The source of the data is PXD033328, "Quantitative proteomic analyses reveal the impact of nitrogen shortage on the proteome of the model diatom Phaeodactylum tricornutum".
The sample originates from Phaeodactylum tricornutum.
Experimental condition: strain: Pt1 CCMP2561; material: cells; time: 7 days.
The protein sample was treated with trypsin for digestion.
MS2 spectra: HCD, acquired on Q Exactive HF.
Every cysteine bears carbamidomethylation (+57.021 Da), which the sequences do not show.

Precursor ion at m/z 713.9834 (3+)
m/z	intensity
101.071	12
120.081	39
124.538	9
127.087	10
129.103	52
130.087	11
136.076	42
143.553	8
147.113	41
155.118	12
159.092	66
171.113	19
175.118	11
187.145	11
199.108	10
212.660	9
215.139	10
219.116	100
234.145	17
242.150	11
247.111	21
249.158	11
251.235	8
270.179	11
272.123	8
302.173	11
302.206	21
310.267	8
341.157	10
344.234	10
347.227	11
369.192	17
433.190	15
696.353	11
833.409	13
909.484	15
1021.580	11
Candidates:
- M(+15.99)VWPTEEM(+15.99)AAEHYADLSK - probable, 90%
PTMs: oxidation on M1 and oxidation on M8 | Molecular formula: C93H138N22O32S2 | Intensity explained: 64% | Bonds covered: 7 of 17 | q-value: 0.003 | From protein: Nucleoside diphosphate kinase (PTTT1_LOCUS5906, A0A8J9X075) | Location: 82-99 | Protein's organism: Phaeodactylum tricornutum | Order not fixed by the main ion series: M1-V2, P4-E11, Y13-D15
Labelled peaks: y1 +K = 147.113; y2 +S = 234.145; y3 +L = 347.227; y6 +YAD = 696.353; y7 +H = 833.409; b2 +M(+15.99)V = 247.111; b3 +W = 433.190; y1-18 = 129.103; y1-17 = 130.087; b3-64 = 369.192; a2 = 219.116; int. PT-28 = 171.113; int. PT = 199.108; int. AAE = 272.123; imm Y = 136.076; imm W = 159.092